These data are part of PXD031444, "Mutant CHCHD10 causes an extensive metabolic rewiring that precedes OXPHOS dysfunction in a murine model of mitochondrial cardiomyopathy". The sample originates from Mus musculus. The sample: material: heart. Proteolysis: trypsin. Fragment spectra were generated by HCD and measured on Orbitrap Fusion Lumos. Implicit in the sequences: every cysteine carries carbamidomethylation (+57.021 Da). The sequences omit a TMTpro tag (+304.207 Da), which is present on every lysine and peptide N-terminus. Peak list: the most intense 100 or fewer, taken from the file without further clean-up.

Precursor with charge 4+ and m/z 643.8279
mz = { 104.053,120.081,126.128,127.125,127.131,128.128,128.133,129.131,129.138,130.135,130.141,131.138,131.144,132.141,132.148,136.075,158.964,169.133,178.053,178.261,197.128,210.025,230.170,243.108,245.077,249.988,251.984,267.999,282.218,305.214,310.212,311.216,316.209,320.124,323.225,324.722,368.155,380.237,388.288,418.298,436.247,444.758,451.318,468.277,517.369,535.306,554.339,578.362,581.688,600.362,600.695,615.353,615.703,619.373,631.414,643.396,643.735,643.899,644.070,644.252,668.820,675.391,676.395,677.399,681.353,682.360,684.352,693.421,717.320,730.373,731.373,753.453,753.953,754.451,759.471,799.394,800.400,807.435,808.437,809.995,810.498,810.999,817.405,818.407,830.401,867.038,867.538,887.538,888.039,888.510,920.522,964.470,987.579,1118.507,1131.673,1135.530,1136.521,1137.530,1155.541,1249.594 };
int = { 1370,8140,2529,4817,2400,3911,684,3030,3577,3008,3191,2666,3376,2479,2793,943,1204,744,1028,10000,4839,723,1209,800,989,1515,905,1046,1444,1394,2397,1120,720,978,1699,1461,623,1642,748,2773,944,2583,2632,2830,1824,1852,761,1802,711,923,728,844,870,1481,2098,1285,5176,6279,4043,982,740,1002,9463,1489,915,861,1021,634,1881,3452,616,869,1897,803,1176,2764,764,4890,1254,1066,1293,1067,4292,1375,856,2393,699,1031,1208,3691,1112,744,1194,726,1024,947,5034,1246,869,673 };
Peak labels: {"451.318": "y1", "619.373": "y3", "676.395": "y4", "807.435": "y5", "920.522": "y6", "468.277": "b1", "730.373": "b3", "817.405": "b4", "964.470": "b5", "1136.521": "b7", "1249.594": "b8", "799.394": "b4-H2O", "1118.507": "b7-H2O", "320.124": "int FGD", "104.053": "imm(M)", "120.081": "imm(F)", "136.075": "imm(Y)", "305.214": "cleaved tag", "126.128": "reporter ion", "127.125": "reporter ion", "127.131": "reporter ion", "128.128": "reporter ion", "128.133": "reporter ion", "129.131": "reporter ion", "129.138": "reporter ion", "130.135": "reporter ion", "130.141": "reporter ion", "131.138": "reporter ion", "131.144": "reporter ion", "132.141": "reporter ion", "132.148": "reporter ion", "677.399": "y4 isotope", "731.373": "b3 isotope", "800.400": "b4-H2O isotope", "808.437": "y5 isotope", "818.407": "b4 isotope", "1137.530": "b7 isotope"}
Potential peptides:
#1 YFDSFGDLSSASAIMGN(-nh3)AK [70%]
Observed mass: 2571.282 Da